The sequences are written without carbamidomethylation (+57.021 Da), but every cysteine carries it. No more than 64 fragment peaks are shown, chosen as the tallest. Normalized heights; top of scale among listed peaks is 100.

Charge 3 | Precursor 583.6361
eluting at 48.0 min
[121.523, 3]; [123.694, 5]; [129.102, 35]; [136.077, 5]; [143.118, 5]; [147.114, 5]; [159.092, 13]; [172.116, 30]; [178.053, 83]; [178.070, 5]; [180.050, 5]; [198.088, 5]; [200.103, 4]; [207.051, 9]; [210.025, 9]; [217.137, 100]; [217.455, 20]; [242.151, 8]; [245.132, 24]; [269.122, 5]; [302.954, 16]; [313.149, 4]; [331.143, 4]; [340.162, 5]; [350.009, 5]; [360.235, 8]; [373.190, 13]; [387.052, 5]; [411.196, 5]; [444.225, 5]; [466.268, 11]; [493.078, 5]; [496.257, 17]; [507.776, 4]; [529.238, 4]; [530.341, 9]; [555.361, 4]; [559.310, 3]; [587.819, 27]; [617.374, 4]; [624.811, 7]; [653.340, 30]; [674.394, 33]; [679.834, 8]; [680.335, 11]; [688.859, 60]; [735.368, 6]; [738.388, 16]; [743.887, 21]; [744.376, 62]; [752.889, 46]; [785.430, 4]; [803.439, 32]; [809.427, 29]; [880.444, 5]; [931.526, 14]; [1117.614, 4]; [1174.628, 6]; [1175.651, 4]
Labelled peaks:
* 147.114 = y1
* 360.235 = y3
* 530.341 = y5
* 617.374 = y6
* 674.394 = y7
* 803.439 = y8
* 931.526 = y9
* 466.268 = y9++
* 1117.614 = y10
* 559.310 = y10++
* 1174.628 = y11
* 587.819 = y11++
* 653.340 = y12++
* 688.859 = y13++
* 752.889 = y14++
* 809.427 = y15++
* 245.132 = b2
* 373.190 = b3
* 444.225 = b4
* 129.102 = y1-H2O
* 785.430 = y8-H2O
* 743.887 = y14-H2O++
* 744.376 = y14-NH3++
* 217.137 = a2
* 200.103 = int QA
* 242.151 = int LQ
* 331.143 = int QAM
* 159.092 = immonium W
Suggested sequence: MLQAMGWKEGSGLGRK - firm
PTMs: none
Molecular formula: C75H125N23O21S2
Precursor mass error: +0.2 ppm
Matched intensity: 66%
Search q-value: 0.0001
Protein match: RNA-binding protein 10 (RBM10, P98175)
Position in protein: 865-880
Taxon: Homo sapiens
Precursor neutral mass: 1747.886 Da
Order not fixed by the main ion series: G12-L13, G14-R15

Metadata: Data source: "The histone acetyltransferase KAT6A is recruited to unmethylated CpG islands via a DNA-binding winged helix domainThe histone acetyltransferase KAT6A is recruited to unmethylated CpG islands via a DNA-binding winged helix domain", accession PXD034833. Source organism: Homo sapiens. Recorded for this sample: strain: HEK293; material: cells; extract: FLAG immunoprecipitation. Digest: trypsin. Spectra were acquired by HCD fragmentation; the instrument was Q Exactive HF.